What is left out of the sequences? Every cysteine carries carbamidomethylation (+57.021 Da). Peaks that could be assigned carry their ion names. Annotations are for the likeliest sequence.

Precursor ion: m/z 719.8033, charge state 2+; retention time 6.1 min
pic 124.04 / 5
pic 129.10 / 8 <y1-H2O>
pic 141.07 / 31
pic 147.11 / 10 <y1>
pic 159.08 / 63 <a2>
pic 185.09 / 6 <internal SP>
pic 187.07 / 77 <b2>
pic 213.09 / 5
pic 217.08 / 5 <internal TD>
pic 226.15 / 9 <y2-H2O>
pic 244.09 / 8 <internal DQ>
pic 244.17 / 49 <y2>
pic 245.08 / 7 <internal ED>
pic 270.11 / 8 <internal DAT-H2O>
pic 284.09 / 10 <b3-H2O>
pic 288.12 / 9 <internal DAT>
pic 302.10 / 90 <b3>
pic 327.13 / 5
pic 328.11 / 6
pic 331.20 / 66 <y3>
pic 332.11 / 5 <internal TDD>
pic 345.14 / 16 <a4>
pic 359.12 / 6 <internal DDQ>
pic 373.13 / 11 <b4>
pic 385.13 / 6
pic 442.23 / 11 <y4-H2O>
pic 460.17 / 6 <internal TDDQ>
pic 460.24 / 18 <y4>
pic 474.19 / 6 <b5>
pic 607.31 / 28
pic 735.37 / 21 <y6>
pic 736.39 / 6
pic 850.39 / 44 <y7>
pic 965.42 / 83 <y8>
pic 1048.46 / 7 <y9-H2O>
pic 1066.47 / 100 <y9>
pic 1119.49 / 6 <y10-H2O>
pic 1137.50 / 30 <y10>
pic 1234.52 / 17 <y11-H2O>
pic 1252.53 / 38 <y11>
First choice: GEDATDDQFESPK
Estimated probability: 99%
Next best: none in contention
Elemental formula: C59H87N15O27 | Theoretical neutral mass: 1437.5896 Da | Precursor error: +1.7 ppm | Bond coverage: 10 of 12 | Precursor neutral mass: 1437.592 Da | Order taken from the database: G1-E2, Q8-F9

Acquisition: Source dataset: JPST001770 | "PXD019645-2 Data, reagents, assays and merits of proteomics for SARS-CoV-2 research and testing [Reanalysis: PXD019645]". The peptides come from proteins digested with trypsin. The measurements were made on Orbitrap Fusion Lumos.